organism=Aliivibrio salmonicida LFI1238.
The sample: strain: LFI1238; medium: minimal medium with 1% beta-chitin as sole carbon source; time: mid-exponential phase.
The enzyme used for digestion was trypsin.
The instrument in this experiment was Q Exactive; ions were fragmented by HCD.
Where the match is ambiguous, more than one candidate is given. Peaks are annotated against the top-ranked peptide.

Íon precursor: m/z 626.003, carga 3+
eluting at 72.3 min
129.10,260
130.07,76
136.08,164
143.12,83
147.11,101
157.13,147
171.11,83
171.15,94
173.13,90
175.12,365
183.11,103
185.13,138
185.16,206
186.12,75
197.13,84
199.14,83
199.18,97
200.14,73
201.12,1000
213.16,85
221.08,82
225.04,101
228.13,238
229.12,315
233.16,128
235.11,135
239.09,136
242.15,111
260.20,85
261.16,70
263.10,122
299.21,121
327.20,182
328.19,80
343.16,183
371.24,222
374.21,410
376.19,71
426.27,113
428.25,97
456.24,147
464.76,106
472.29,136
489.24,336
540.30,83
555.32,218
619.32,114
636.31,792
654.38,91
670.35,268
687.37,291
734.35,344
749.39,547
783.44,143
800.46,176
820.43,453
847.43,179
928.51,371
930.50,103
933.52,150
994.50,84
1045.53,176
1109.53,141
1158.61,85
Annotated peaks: y1 +R at 175.12, y3 +PV at 371.24, y3++ at 186.12, y4 +T at 472.29, y5 +M[Oxidation] at 619.32, y6 +D at 734.35, y7 +I at 847.43, y8 +F at 994.50, y9 +D at 1109.53, b2 +DL at 229.12, b4 +GG at 343.16, b5 +L at 456.24, b6 +V at 555.32, b7 +V at 654.38, y4-NH3++ at 228.13, y6-CH4SO at 670.35, y7-CH4SO at 783.44, y8-CH4SO at 930.50, y8-NH3++ at 489.24, y9-CH4SO at 1045.53, y10-CH4SO at 1158.61, a2 at 201.12, a5 at 428.25, int. GGLV at 327.20, int. VID at 328.19, int. IDF at 376.19
Sequences that fit: {"DLGGLVVIDFIDM[Oxidation]TPVR": "99%"}
Mods: oxidation on M13
Molecular formula: C84H138N20O26S
Backbone bonds with an ion: 13 of 16
Protein's organism: Aliivibrio salmonicida
Observed mass: 1874.987 Da